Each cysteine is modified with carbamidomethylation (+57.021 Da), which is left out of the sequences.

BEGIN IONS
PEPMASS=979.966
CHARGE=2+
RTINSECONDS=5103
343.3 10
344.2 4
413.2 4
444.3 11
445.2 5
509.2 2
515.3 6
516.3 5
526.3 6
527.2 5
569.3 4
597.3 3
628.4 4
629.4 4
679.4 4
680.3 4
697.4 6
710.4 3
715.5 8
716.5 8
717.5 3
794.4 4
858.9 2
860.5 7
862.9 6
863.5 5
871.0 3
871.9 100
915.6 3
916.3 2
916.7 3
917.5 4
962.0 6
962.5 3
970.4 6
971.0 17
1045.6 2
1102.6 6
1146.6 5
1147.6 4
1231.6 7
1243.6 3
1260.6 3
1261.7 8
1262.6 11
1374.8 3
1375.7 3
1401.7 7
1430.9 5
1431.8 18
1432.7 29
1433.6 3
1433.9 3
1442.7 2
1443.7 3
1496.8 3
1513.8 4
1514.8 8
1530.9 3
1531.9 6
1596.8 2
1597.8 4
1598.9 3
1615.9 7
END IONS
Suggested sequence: EIEGEGLEELYQGVHEK
Confidence in the match: 0.99
Modifications: none
Elemental formula: C85H131N21O32
Monoisotopic mass: 1957.9269 Da
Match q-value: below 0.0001
Source protein: Large ribosomal subunit protein uL18 C-terminal eukaryotes domain-containing protein (AB1Y20_023237, A0AB34JFM4)
Residues: 229-245
Observed mass: 1957.917 Da
Order not shown by the fragments: I2-G4, G6-L7, E9-L10, G13-V14, H15-K17
Peak labels:
y3+ 413.2
y5+ 569.3
b6-H2O+ 597.3
y6-H2O+ 679.4
y6+ 697.4
b7-H2O+ 710.4
y7+ 860.5
y16++ 915.6
p-H2O++ 971.0
y9+ 1102.6
y10+ 1231.6
b11+ 1262.6
y12+ 1401.7
y13-NH3+ 1513.8
y13+ 1530.9

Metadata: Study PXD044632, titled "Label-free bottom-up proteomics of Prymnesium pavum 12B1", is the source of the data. Species sampled: Prymnesium parvum. The sample: strain: 12B1; material: lyophilized cell pellet; extract: tryptic peptides (urea/SDS lysate). The peptides come from proteins digested with trypsin. The measurements used Orbitrap Fusion as the mass spectrometer and CID for fragmentation. The fragment scans are low resolution (about ±0.5 m/z).